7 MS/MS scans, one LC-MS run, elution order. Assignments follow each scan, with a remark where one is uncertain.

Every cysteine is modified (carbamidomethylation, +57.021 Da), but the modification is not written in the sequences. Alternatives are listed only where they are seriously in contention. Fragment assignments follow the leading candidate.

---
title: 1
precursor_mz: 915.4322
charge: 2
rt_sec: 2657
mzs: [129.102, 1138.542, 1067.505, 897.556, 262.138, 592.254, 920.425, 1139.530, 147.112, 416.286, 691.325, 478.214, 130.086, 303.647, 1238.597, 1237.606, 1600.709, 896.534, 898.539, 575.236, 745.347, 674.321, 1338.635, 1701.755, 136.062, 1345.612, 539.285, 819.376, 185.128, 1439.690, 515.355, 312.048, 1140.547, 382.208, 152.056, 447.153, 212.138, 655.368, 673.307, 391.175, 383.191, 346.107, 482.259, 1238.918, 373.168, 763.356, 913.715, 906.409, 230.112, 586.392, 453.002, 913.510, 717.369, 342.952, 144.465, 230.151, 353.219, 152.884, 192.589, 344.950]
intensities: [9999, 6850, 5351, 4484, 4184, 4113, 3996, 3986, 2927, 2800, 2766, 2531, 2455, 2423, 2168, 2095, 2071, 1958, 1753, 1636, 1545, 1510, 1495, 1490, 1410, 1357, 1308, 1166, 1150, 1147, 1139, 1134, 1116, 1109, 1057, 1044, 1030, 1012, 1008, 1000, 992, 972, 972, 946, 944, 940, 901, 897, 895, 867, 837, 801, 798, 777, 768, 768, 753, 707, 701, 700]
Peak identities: none
Peptide: no confident match

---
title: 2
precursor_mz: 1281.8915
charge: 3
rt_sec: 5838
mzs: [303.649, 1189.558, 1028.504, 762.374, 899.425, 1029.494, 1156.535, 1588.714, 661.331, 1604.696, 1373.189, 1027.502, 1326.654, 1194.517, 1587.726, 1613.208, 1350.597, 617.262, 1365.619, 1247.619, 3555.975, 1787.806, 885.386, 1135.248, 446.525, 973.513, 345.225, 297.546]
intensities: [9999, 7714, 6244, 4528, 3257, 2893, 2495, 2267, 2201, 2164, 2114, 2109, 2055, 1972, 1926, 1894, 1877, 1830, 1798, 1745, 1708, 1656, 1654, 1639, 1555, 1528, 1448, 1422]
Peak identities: 617.262 -> b_6+, 661.331 -> y_6+, 762.374 -> y_7+, 885.386 -> b_9-CH4SO+, 899.425 -> y_8+, 1027.502 -> y_9+, 1028.504 -> y_9+ M+1, 1156.535 -> y_10+, 1326.654 -> y_12+, 1365.619 -> y_24++, 1587.726 -> y_14+, 1604.696 -> y_28-NH3++, 1613.208 -> y_28++, 1787.806 -> y_16+
Peptide: AM(ox)NGNLSNMYEVLNN(deam)NEESLTCGIEQHTGENVSR via the M+2 peak
Confidence: doubtful, 25%
Also possible: AM(ox)NGNLSNMYEVLNNN(deam)EESLTCGIEQHTGENVSR via the M+2 peak [doubtful, 25%]; AM(ox)NGNLSNMYEVLN(deam)NNEESLTCGIEQHTGENVSR via the M+2 peak [doubtful, 25%]; AM(ox)NGNLSN(deam)MYEVLNNNEESLTCGIEQHTGENVSR via the M+2 peak [doubtful, 15%]
Protein: Magnesium transporter NIPA2 (NIPA2, Q8N8Q9)

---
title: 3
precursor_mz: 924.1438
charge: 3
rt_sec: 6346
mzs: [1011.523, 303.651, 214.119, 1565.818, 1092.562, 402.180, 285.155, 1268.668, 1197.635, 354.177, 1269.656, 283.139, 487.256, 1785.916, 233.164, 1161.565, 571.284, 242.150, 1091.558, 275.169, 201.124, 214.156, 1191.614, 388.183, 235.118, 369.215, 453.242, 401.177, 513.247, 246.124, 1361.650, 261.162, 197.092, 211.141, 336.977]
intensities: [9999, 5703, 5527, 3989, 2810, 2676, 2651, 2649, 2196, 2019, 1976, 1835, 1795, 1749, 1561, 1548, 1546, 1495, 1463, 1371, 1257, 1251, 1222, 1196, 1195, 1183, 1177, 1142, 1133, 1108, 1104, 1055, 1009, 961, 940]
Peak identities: 197.092 -> b_2-NH3+, 201.124 -> TV internal, 214.119 -> b_2+, 214.156 -> LQ-CO internal, 235.118 -> PH internal, 242.150 -> LQ internal, 285.155 -> b_3+, 354.177 -> b_4-H2O+, 369.215 -> PTVA internal, 402.180 -> CLQ internal, 453.242 -> b_5-H2O+, 1011.523 -> y_9+, 1191.614 -> y_22-NH3++, 1197.635 -> y_11+, 1268.668 -> y_12+, 1565.818 -> y_15+, 1785.916 -> y_17+
Peptide: NVASVCLQIGYPTVASVPHSIIN(-nh3)GYK
Confidence: doubtful, 35%
Also possible: none close

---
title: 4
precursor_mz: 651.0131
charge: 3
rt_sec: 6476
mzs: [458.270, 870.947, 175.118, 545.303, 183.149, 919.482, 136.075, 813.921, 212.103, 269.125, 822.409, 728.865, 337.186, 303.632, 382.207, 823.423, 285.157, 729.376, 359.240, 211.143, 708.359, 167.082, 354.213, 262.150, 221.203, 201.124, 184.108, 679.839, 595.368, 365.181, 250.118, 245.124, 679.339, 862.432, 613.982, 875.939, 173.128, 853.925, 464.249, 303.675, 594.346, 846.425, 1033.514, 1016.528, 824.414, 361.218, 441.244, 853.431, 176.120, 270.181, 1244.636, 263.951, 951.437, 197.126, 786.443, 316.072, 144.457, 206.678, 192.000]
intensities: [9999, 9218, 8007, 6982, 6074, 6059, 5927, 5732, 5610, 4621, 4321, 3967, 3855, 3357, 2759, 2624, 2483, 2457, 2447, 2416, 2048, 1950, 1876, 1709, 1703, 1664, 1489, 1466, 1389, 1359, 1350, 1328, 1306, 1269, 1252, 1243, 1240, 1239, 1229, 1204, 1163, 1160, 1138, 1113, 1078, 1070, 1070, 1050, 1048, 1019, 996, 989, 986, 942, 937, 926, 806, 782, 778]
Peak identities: 136.075 -> immonium Y, 173.128 -> SL-CO internal, 175.118 -> y_1+, 176.120 -> y_1+ M+1, 183.149 -> a_2+, 184.108 -> PN-CO internal, 197.126 -> PV internal, 201.124 -> SL internal, 211.143 -> b_2+, 212.103 -> PN internal, 245.124 -> y_2-NH3+, 262.150 -> y_2+, 269.125 -> PNG internal, 270.181 -> GLV internal, 285.157 -> NGL internal, 354.213 -> a_4+, 361.218 -> y_3+, 365.181 -> b_4-NH3+, 382.207 -> b_4+, 441.244 -> y_4-NH3+, 458.270 -> y_4+, 545.303 -> y_5+, 679.339 -> y_12++, 679.839 -> y_12++ M+1, 708.359 -> y_6+, 728.865 -> y_13++, 813.921 -> y_15++, 822.409 -> y_7+, 862.432 -> y_16-NH3++, 870.947 -> y_16++
Peptide: LPNGLVIASLENYSPVSR with a sodium ion in place of a proton (+21.982 Da); the site is not settled
Confidence: fairly confident, 90%
Also possible: none close
Protein: Cytochrome b-c1 complex subunit 2, mitochondrial (UQCRC2, P22695)

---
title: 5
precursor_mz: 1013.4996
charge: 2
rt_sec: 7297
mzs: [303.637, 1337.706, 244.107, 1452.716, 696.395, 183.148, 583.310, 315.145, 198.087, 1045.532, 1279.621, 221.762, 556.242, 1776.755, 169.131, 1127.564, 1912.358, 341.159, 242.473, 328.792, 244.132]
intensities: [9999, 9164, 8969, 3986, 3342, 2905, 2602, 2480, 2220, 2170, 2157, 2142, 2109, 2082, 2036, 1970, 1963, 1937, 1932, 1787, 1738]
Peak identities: 244.107 -> b_2+, 315.145 -> b_3+, 556.242 -> b_6-H2O+, 583.310 -> y_5+, 696.395 -> y_6+, 1127.564 -> y_10+, 1337.706 -> y_12+, 1452.716 -> y_13+
Peptide: GWASTADPLSNMVLTFSTK
Confidence: fairly confident, 90%
Also possible: none close
Formula: C90H140N22O29S
Precursor mass error: -1.5 ppm
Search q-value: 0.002
Protein: NADH dehydrogenase [ubiquinone] iron-sulfur protein 4, mitochondrial (NDUFS4, O43181)
Peptide ends: one end was not made by the enzyme

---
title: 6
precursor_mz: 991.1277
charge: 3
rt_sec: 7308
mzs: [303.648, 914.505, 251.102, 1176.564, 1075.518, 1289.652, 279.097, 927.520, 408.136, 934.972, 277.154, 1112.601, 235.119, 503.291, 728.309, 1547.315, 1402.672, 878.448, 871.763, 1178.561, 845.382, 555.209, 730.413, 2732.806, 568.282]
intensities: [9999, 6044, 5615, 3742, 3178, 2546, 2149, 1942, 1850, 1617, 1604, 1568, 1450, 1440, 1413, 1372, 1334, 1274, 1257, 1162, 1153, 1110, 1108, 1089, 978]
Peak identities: none
Peptide: none found

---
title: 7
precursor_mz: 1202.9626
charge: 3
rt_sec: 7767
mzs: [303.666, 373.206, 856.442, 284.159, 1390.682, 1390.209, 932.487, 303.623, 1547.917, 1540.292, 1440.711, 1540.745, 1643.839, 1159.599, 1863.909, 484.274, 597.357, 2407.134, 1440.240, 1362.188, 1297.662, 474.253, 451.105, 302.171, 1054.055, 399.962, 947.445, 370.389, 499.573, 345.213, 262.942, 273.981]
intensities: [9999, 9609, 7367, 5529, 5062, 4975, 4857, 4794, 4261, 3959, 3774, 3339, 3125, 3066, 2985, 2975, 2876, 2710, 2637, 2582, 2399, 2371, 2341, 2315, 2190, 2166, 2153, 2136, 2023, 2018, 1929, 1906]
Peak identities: none
Peptide: no peptide assigned

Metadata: Species in the dataset: Caenorhabditis elegans and Homo sapiens. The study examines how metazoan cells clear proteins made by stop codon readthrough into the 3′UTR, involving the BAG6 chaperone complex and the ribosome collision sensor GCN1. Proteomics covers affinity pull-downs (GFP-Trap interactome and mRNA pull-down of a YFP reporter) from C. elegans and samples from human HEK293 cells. The peptides come from proteins digested with trypsin. Instrument: Q Exactive HF (fragmentation by HCD).